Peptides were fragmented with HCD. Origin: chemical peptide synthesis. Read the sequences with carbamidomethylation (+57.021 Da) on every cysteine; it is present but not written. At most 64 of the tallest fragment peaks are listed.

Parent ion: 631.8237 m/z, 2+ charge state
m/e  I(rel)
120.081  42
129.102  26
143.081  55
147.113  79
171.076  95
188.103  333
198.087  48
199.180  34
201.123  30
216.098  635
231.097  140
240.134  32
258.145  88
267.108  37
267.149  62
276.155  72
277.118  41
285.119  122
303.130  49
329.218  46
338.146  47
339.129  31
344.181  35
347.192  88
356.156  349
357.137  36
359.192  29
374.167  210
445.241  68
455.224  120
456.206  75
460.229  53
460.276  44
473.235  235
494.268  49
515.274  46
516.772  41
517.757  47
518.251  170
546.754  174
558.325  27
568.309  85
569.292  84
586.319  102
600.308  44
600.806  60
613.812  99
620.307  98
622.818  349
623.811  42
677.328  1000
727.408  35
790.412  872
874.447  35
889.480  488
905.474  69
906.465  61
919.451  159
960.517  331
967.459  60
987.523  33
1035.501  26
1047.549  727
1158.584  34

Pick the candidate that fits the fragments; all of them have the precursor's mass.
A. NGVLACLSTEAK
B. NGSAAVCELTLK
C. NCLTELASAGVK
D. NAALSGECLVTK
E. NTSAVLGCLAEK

The answer is E. Ion types: b and y; matched: 2 for A, 1 for B, 1 for C, 1 for D and 16 for E.

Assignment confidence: 0.99
Ion assignments: 129.102 -> y1-H2O, 147.113 -> y1, 188.103 -> a2, 198.087 -> b2-H2O, 216.098 -> b2, 258.145 -> y2-H2O, 276.155 -> y2, 285.119 -> b3-H2O, 303.130 -> b3, 347.192 -> y3, 356.156 -> b4-H2O, 357.137 -> b4-NH3, 359.192 -> int(TSAV), 374.167 -> b4, 445.241 -> y8^2, 455.224 -> b5-H2O, 456.206 -> b5-NH3, 460.276 -> y4, 473.235 -> b5, 515.274 -> y10-H2O^2, 558.325 -> a6, 568.309 -> b6-H2O, 569.292 -> b6-NH3, 586.319 -> b6, 620.307 -> y5, 622.818 -> p-H2O^2, 677.328 -> y6, 790.412 -> y7, 889.480 -> y8, 960.517 -> y9, 1047.549 -> y10